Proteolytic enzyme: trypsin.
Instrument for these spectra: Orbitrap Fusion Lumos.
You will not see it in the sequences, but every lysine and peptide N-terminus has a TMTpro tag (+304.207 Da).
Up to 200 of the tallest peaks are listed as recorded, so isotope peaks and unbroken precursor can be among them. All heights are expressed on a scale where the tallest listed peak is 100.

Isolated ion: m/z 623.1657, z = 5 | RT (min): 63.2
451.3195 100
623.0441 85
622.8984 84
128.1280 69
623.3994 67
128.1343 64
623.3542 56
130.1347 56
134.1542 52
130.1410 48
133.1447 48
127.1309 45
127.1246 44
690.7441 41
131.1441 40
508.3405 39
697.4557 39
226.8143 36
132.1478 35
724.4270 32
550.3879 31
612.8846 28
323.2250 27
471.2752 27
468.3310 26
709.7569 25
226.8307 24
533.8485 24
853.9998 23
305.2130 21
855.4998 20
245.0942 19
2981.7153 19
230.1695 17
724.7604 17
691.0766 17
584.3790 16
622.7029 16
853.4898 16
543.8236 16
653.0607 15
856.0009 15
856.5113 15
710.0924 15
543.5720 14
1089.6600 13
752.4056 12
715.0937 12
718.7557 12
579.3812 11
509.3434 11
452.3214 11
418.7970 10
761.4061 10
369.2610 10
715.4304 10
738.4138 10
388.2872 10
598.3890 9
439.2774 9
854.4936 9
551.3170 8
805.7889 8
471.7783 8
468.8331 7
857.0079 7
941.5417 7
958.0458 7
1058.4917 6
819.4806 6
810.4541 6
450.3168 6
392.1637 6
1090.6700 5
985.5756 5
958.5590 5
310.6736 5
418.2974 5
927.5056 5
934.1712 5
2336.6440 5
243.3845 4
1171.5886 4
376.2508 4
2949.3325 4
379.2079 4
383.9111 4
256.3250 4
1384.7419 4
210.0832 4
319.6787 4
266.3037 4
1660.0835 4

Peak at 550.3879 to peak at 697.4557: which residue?
It works out to 147.0678, which fits phenylalanine (F) (residue mass 147.0684).

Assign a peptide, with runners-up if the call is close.
KVVMTGPSKDNTPM(ox)FVK
How sure: 0.99

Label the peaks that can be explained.
y1 (451.3195), reporter ion (128.1280), reporter ion (128.1343), reporter ion (130.1347), reporter ion (134.1542), reporter ion (130.1410), reporter ion (133.1447), reporter ion (127.1309), reporter ion (127.1246), b11+++ (690.7441), reporter ion (131.1441), y3 (697.4557), reporter ion (132.1478), b12+++ (724.4270), y2 (550.3879), b6++ (612.8846), y5++ (471.2752), b3++ (468.3310), b4++ (533.8485), whole tag (305.2130), int PM(ox) (245.0942), b12+++ M+1 (724.7604), b11+++ M+1 (691.0766), b5++ (584.3790), y1 M+1 (452.3214), b2++ (418.7970), b1++ (369.2610), y5-CH4SO++ (439.2774), b14+++ (805.7889), y5++ M+1 (471.7783), b3++ M+1 (468.8331), y5 (941.5417), int PM(ox)F (392.1637)